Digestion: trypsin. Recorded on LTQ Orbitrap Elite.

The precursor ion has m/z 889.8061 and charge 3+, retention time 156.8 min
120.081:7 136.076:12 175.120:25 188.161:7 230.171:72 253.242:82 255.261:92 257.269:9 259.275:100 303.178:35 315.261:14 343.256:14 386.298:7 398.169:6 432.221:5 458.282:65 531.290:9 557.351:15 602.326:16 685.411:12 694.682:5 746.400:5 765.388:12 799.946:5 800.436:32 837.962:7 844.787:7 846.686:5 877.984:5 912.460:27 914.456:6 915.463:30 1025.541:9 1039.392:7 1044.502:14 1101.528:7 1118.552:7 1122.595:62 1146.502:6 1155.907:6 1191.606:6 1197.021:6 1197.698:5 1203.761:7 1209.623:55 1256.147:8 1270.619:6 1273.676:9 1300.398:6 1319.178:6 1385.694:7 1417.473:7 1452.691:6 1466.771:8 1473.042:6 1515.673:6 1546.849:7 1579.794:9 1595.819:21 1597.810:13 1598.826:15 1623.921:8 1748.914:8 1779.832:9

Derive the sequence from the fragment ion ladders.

The precursor ion (m/z 889.8061, charge 3+) has a neutral mass of 2666.396 Da.

Take water plus a proton (19.018) as the start and read the y series from the C-terminus:
y1 175.120: +156.102 = R
y2 303.178: +128.058 = Q
y3 432.221: +129.043 = E
y4 531.290: +99.069 = V
y5 602.326: +71.036 = A
y6 765.388: +163.062 = Y
y7 912.460: +147.072 = F
y8 1025.541: +113.081 = L/I
y9 1122.595: +97.054 = P
y10 1209.623: +87.028 = S
y12 1623.921: +414.298 = possibly G + K(+229.16)
Mass difference, last y ion to MH+: 1043.48 = an unread stretch

Here is the b series, read from the N-terminus and starting from a proton (1.007):
b1 343.256: +342.249 = L/I with the terminal +229.16
b2 458.282: +115.026 = D
b3 557.351: +99.069 = V
b4 685.411: +128.060 = Q
b5 800.436: +115.025 = D
b6 915.463: +115.027 = D
b7 1044.502: +129.039 = E
b8 1101.528: +57.026 = G

b 1101.528 plus y 1209.623 differs from the neutral mass plus two protons by 357.26 = K(+229.16)

The spectrum matches [TMT6plex]-LDVQDDEGK[TMT6plex]SPLFYAVEQR, whose calculated mass is 2666.396 Da. The masses do not tell L from I, so that choice is not read from the ladders.

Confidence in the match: very high, 99%
What each peak is: whole tag 230.171, b2 458.282, y9 1122.595, y10 1209.623, y2 303.178, b5 800.436, b6 915.463, y7 912.460, y1 175.120, y5 602.326, b3 557.351, a1 315.261, b1 343.256, b7 1044.502, b4 685.411, y6 765.388, Imm-Y 136.076, y4 531.290, y8 1025.541, y12 1623.921, Imm-F 120.081, b8 1101.528, y10-H2O 1191.606, y3 432.221